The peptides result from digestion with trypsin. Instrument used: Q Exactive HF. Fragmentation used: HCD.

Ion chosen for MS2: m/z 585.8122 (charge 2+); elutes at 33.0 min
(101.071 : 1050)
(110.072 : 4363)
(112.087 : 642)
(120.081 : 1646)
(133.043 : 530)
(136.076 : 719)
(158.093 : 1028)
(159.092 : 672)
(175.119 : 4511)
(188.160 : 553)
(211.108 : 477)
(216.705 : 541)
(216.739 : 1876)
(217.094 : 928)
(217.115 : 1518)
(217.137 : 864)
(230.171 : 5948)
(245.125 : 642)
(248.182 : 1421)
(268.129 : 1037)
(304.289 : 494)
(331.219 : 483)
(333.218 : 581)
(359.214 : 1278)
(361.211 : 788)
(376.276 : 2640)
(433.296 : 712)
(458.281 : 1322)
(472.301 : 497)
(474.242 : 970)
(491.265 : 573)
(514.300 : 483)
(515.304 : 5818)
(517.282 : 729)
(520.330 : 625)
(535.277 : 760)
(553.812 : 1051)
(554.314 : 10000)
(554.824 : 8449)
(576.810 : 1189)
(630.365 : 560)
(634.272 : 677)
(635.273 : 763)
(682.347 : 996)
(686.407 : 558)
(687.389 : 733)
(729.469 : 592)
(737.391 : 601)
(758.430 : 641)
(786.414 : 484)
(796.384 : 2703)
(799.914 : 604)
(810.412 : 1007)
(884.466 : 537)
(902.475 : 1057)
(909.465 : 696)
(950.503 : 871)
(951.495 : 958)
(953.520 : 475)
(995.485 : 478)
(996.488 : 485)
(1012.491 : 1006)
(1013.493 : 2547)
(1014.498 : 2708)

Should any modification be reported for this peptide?
Yes. To be listed: a TMT 6/10/11-plex tag on the N-terminus.

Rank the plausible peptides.
1. [TMT6plex]-MSSFNLSR | 0.99

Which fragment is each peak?
Imm-R-NH3 112.09
Imm-F 120.08
y1-NH3 158.09
y1 175.12
tag ion 230.17
y2-NH3 245.13
a1 333.22
b1 361.21
b3 535.28
p-H2O^2 576.81
b4 682.35
b5 796.38
y7 810.41
b6 909.47
b7 996.49

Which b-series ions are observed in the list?
b1, b3, b4, b5, b6 and b7.

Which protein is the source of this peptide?
Vacuolar protein sorting 13 homolog C (Vps13c, A0A8I5ZMR7), residues 2829 to 2836.

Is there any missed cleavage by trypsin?
None were missed.

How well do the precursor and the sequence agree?
Error in ppm: +2.8 (calculated m/z 585.8106).